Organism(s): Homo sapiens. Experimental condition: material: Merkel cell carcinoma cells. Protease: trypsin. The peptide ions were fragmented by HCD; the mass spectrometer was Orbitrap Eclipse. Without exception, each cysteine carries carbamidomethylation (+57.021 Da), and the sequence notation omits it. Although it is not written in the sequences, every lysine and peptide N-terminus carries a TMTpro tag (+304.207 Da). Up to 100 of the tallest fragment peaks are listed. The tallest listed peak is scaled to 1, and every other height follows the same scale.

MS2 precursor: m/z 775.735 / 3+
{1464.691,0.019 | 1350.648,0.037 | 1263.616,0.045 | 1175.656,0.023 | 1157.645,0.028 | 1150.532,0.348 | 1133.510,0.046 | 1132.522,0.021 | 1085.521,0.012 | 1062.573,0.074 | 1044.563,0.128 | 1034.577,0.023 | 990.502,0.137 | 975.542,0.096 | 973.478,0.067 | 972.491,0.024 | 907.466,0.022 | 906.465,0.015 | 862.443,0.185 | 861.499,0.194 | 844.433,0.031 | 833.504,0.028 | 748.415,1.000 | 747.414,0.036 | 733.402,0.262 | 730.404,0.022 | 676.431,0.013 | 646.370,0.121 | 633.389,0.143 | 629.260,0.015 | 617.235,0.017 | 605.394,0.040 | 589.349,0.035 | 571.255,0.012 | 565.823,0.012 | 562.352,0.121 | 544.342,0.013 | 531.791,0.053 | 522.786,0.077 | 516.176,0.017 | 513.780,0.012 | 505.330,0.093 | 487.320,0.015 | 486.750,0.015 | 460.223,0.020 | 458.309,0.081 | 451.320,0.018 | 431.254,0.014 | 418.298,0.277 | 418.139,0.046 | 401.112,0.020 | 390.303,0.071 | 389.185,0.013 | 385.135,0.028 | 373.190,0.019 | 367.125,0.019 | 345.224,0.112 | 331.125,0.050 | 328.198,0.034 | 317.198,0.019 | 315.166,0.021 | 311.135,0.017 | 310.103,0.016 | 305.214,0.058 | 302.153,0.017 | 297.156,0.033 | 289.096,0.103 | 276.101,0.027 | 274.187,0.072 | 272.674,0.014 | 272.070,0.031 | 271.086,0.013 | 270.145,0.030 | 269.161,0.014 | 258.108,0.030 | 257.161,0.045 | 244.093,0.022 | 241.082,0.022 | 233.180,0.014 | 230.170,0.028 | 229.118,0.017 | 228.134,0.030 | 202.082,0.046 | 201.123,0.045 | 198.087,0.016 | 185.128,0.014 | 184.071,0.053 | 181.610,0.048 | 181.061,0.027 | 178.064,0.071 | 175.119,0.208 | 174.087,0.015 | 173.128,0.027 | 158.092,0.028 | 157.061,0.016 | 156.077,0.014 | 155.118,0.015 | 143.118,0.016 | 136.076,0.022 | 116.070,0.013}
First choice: ISGADINSICQESGMLAVR - 0.99
Modifications: only the fixed ones
Calculated mass: 2324.1789 Da
Intensity explained: 85%
Bonds covered: 18 of 18
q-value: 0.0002
Source protein: 26S proteasome regulatory subunit 6B (PSMC4, P43686)
Protein positions: 370-388
Taxon: Homo sapiens
Observed mass: 2324.183 Da
Residues whose order the peaks leave open: none
Peak annotations: 158.092 = y(1)-NH3, 173.128 = int SI-CO, 174.087 = int NS-CO, 175.119 = y(1), 184.071 = int NS-H2O, 185.128 = int LA, 201.123 = int SI, 202.082 = int NS, 228.134 = int IN, 229.118 = int DI, 244.093 = int GAD, 257.161 = y(2)-NH3, 258.108 = int QE, 274.187 = y(2), 276.101 = int SGM, 289.096 = int CQ, 297.156 = int INS-H2O, 302.153 = int GML, 305.214 = cleaved tag, 315.166 = int INS, 328.198 = y(3)-NH3, 331.125 = int SGAD, 345.224 = y(3), 373.190 = int GMLA, 389.185 = int SGML, 390.303 = a(1), 418.139 = int CQE, 418.298 = b(1), 458.309 = y(4), 486.750 = y(9)-H2O^2, 487.320 = b(2)-H2O, 505.330 = b(2), 544.342 = b(3)-H2O, 562.352 = b(3), 589.349 = y(5), 605.394 = a(4), 633.389 = b(4), 646.370 = y(6), 730.404 = b(5)-H2O, 733.402 = y(7), 748.415 = b(5), 833.504 = a(6), 844.433 = y(8)-H2O, 861.499 = b(6), 862.443 = y(8), 972.491 = y(9)-H2O, 973.478 = y(9)-NH3, 975.542 = b(7), 990.502 = y(9), 1034.577 = a(8), 1044.563 = b(8)-H2O, 1062.573 = b(8), 1132.522 = y(10)-H2O, 1133.510 = y(10)-NH3, 1150.532 = y(10), 1157.645 = b(9)-H2O, 1175.656 = b(9), 1263.616 = y(11), 1350.648 = y(12), 1464.691 = y(13)